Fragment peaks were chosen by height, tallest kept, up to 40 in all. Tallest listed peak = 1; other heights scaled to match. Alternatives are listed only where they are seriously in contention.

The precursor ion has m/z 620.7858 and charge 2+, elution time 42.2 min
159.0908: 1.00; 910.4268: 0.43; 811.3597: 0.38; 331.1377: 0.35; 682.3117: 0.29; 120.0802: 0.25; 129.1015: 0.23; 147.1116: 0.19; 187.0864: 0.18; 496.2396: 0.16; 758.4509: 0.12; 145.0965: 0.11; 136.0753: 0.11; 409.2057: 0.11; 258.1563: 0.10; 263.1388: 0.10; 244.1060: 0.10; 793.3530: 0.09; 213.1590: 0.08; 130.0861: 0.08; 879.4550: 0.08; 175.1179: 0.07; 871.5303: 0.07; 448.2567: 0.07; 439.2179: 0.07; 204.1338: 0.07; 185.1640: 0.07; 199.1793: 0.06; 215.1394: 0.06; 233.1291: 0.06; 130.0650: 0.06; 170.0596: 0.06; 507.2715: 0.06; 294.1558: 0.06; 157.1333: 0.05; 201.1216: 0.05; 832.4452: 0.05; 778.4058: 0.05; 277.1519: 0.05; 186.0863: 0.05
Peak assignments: 147.1116 (y1) | 439.2179 (y3) | 496.2396 (y4) | 682.3117 (y5) | 811.3597 (y6) | 910.4268 (y7) | 331.1377 (b3) | 129.1015 (y1-18) | 130.0861 (y1-17) | 793.3530 (y6-18) | 244.1060 (int(GW)) | 136.0753 (immonium Y) | 159.0908 (immonium W)
Potential peptides: {"SGWVEWGYEK": 0.99}
Mods: none; Mass error: +0.8 ppm; Bonds covered: 6 of 9; From protein: Protein NDRG3 (ndrr-1, Q9U283); Precursor neutral mass: 1239.557 Da

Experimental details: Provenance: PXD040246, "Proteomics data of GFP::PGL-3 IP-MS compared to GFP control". This sample is of Caenorhabditis elegans origin. Sample details: material: embryos; treatment: heat stress (26 °C); extract: GFP-Trap immunoprecipitation. Digestion protease: trypsin. Acquisition: HCD on Orbitrap Exploris 480.